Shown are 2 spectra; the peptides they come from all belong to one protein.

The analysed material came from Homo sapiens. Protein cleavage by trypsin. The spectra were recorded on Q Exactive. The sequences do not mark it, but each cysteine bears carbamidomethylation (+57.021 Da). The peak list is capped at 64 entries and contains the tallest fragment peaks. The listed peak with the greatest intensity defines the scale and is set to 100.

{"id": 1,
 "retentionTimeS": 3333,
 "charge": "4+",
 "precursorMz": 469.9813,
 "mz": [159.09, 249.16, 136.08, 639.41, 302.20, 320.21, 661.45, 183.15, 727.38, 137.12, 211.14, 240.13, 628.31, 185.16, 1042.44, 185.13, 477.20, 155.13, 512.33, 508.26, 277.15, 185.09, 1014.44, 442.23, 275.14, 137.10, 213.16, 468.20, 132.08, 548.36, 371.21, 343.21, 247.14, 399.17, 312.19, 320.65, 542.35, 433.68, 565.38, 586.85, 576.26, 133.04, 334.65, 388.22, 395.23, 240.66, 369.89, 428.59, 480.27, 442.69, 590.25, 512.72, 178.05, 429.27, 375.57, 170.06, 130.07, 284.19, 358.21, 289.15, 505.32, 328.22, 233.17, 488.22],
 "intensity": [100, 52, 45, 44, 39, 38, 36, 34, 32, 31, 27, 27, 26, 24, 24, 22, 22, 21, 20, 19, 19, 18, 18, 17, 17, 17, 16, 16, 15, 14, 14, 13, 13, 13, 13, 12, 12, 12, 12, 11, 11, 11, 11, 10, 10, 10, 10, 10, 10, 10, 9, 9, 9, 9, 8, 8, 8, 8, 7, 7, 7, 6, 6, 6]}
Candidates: {"R[+10.0083]GFHCESSAHWPIFK[+8.0142]": "secure"}
Ions assigned:
133.04 Imm-C(cam)
137.12 y1-H2O
155.13 y1
159.09 Imm-W
284.19 y2-H2O
302.20 y2
334.65 b5++
343.21 a3
358.21 PIF internal
371.21 b3
399.17 b6++
433.68 b7-H2O++
442.69 b7++
477.20 b8-H2O++
488.22 b12+++
508.26 b4
512.33 y4
512.72 b9-H2O++
590.25 b10++
1014.44 a9
1042.44 b9

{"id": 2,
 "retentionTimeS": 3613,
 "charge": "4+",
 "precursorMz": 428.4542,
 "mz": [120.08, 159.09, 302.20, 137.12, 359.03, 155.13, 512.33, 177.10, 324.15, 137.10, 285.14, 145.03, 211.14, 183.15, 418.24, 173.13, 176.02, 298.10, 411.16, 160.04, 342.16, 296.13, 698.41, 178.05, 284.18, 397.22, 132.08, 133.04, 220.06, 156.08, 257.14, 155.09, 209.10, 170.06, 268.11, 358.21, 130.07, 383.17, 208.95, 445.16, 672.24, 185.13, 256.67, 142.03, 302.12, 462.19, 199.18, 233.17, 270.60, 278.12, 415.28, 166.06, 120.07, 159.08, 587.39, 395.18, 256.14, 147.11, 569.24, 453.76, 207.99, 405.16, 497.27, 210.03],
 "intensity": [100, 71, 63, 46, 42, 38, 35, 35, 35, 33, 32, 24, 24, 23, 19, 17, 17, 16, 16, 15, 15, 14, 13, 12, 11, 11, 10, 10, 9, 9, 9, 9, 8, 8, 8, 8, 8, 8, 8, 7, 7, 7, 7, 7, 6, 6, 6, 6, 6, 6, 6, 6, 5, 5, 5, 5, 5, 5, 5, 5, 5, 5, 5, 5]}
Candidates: {"GFHCESSAHWPIFK[+8.0142]": "secure"}
Ions assigned:
120.08 Imm-F
133.04 Imm-C(cam)
137.12 y1-H2O
155.13 y1
159.08 SA internal
159.09 Imm-W
177.10 a2
183.15 PI-CO internal
209.10 AH internal
211.14 PI internal
256.67 y4++
257.14 FH-CO internal
284.18 y2-H2O
285.14 FH internal
298.10 HC internal
302.20 y2
324.15 b3-H2O
342.16 b3
358.21 PIF internal
383.17 SSAH internal
395.18 AHW internal
397.22 WPI internal
415.28 y3
418.24 y6++
445.16 FHC internal
453.76 y7++
497.27 y8++
512.33 y4
698.41 y5

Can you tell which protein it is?
Eukaryotic translation initiation factor 3 subunit B (EIF3B, P55884).

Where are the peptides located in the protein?
RGFHCESSAHWPIFK (416-430), GFHCESSAHWPIFK (417-430).

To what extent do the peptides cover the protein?
Of 814 residues, they cover 15 (2%).